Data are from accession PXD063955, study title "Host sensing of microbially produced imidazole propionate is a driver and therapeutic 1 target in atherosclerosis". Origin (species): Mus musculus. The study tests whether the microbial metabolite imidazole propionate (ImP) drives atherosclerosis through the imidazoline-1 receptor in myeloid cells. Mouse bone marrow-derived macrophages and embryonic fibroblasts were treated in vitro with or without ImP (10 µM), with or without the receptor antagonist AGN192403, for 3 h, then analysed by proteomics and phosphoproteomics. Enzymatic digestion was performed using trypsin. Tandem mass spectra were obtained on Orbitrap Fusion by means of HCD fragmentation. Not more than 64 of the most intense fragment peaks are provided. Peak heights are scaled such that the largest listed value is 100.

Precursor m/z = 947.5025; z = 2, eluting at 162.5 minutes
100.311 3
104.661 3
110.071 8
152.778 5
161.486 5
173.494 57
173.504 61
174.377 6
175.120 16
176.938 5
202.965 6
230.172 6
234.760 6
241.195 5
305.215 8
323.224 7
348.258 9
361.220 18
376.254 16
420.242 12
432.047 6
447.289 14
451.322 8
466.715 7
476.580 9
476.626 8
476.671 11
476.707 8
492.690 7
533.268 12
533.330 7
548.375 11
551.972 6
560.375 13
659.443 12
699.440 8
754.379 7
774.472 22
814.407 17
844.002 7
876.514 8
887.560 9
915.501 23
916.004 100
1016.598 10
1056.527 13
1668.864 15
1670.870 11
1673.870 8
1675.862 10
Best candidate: [+304.2071]-AALVDLEPGTM[+15.9949]DSVR (98%)
Mods: a TMTpro tag on the N-terminus and oxidation on M11 | Bond coverage: 9 of 14 | Residues the ladder does not order: P8-D12, S13-V14
Assignments:
100.311 3 ?
104.661 3 ?
110.071 8 ?
152.778 5 ?
161.486 5 ?
173.494 57 ?
173.504 61 ?
174.377 6 ?
175.120 16 y1
176.938 5 ?
202.965 6 ?
230.172 6 ?
234.760 6 ?
241.195 5 ?
305.215 8 whole tag
323.224 7 ?
348.258 9 a1
361.220 18 y3
376.254 16 b1
420.242 12 ?
432.047 6 ?
447.289 14 b2
451.322 8 ?
466.715 7 ?
476.580 9 ?
476.626 8 ?
476.671 11 ?
476.707 8 ?
492.690 7 ?
533.268 12 ?
533.330 7 ?
548.375 11 ?
551.972 6 ?
560.375 13 b3
659.443 12 b4
699.440 8 ?
754.379 7 ?
774.472 22 b5
814.407 17 y8-64
844.002 7 ?
876.514 8 ?
887.560 9 b6
915.501 23 precursor-64^2
916.004 100 ?
1016.598 10 b7
1056.527 13 ?
1668.864 15 ?
1670.870 11 ?
1673.870 8 ?
1675.862 10 ?